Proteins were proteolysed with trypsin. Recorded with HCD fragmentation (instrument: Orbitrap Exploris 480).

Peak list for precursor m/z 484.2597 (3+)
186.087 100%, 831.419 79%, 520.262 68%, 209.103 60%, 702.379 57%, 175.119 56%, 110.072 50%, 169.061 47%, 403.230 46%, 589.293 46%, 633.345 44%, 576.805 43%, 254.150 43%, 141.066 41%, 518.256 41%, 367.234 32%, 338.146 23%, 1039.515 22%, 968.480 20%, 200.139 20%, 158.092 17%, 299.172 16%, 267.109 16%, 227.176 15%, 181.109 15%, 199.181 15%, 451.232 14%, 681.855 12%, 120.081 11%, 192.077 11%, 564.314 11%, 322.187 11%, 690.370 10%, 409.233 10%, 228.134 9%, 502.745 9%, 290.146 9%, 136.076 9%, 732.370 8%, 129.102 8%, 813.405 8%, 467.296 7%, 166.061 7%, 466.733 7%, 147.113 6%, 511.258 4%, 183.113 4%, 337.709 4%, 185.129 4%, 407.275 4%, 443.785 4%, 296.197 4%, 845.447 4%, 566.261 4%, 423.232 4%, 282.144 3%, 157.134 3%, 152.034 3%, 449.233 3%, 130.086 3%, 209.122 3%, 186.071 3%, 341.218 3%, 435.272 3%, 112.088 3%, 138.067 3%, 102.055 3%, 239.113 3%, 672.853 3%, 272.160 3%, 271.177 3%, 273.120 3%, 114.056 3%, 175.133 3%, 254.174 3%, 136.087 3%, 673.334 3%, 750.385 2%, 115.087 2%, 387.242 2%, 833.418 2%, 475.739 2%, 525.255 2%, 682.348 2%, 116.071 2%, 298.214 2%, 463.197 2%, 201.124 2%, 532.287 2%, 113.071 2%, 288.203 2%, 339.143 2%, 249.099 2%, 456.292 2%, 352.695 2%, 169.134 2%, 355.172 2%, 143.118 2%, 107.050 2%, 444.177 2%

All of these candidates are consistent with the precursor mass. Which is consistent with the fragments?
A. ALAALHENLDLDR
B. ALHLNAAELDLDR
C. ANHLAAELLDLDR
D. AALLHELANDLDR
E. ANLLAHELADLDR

E, i.e. ANLLAHELADLDR.

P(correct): 99%
What each peak is: 175.12 -> y1 | 290.15 -> y2 | 403.23 -> y3 | 518.26 -> y4 | 589.29 -> y5 | 702.38 -> y6 | 831.42 -> y7 | 968.48 -> y8 | 1039.52 -> y9 | 520.26 -> y9++ | 576.81 -> y10++ | 633.35 -> y11++ | 690.37 -> y12++ | 186.09 -> b2 | 299.17 -> b3 | 273.12 -> y2-NH3 | 813.41 -> y7-H2O | 475.74 -> y8-H2O++ | 511.26 -> y9-H2O++ | 681.86 -> y12-NH3++ | 169.06 -> b2-NH3 | 282.14 -> b3-NH3 | 732.37 -> b7-NH3 | 845.45 -> b8-NH3 | 423.23 -> b8-NH3++ | 158.09 -> a2 | 271.18 -> a3 | 157.13 -> internal LA-CO | 181.11 -> internal AH-CO | 185.13 -> internal LA | 199.18 -> internal LL-CO | 200.14 -> internal NL-CO | 209.10 -> internal AH | 227.18 -> internal LL | 228.13 -> internal NL | 239.11 -> internal HE-CO | 249.10 -> internal HE-H2O | 267.11 -> internal HE | 298.21 -> internal LLA | 322.19 -> internal LAH | 338.15 -> internal AHE | 341.22 -> internal NLL | 435.27 -> internal LLAH | 451.23 -> internal LAHE | 102.06 -> immonium E | 110.07 -> immonium H | 112.09 -> immonium R-NH3